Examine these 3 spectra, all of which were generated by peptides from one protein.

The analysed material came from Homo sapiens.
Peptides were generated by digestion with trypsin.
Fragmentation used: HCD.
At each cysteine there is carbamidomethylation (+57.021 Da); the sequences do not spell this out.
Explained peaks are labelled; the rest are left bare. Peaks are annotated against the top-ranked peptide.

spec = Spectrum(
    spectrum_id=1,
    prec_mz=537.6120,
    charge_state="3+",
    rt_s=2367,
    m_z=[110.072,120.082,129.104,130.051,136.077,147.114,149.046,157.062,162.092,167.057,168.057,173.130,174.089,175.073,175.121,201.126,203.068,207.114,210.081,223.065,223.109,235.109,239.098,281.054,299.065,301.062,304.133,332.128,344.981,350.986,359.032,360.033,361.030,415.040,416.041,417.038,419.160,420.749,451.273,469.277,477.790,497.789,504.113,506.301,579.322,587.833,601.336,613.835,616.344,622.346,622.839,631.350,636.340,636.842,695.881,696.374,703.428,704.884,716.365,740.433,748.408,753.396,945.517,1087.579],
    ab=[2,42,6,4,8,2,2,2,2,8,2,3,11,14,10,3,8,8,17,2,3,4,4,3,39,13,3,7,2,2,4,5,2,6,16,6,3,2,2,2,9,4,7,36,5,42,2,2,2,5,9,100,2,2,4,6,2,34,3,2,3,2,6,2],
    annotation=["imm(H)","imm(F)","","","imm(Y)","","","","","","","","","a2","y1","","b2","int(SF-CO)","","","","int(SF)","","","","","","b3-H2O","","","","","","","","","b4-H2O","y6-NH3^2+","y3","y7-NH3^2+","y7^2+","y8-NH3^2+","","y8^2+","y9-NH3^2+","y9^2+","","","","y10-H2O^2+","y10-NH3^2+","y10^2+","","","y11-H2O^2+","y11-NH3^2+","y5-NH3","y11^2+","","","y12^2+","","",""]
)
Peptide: DSFSYGPHLRYLR
Confidence: almost certain
Could also be: n/a

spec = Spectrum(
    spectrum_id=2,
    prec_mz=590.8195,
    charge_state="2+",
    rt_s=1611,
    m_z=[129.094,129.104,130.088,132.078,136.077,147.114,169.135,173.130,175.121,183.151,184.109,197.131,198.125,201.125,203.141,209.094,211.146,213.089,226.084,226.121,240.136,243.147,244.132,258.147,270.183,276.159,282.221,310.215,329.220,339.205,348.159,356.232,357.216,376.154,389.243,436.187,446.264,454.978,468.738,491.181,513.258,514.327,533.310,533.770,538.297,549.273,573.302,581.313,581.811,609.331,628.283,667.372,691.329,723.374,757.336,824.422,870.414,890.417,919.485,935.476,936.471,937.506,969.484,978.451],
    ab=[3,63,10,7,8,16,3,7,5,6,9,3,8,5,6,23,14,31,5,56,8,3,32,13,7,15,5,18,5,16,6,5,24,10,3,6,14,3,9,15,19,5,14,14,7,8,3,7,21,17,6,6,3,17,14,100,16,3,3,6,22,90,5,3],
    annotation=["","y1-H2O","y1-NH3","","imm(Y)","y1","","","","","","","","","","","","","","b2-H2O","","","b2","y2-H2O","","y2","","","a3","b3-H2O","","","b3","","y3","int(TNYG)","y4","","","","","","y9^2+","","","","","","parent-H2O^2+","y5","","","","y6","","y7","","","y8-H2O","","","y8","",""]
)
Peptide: N[Deamidated]KITNYGIEK
Confidence: almost certain
Could also be: n/a

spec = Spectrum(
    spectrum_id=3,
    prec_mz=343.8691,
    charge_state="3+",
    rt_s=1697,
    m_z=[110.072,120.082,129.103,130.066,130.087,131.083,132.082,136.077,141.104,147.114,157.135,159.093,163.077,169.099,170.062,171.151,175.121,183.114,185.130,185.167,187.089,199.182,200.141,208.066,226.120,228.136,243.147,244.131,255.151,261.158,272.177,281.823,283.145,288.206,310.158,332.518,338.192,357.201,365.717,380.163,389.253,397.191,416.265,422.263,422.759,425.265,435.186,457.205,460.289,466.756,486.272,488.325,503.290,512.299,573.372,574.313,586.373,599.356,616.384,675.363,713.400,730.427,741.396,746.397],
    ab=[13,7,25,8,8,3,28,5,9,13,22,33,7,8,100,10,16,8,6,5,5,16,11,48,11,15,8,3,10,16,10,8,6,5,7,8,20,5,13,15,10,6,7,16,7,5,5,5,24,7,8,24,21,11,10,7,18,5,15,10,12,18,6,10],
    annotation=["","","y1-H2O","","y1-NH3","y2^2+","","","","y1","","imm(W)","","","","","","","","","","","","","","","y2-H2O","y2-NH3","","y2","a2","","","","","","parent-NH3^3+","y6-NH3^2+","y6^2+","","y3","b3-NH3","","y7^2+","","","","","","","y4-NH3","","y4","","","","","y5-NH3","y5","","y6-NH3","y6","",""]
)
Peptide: WINLNKNK
Confidence: almost certain
Could also be: n/a

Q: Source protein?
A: Keratocan (KERA, O60938).

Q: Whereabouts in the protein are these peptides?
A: WINLNKNK (99-106), NKITNYGIEK (105-114), DSFSYGPHLRYLR (314-326).

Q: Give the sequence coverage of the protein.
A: Residue count: 29 covered of 352 total (8%).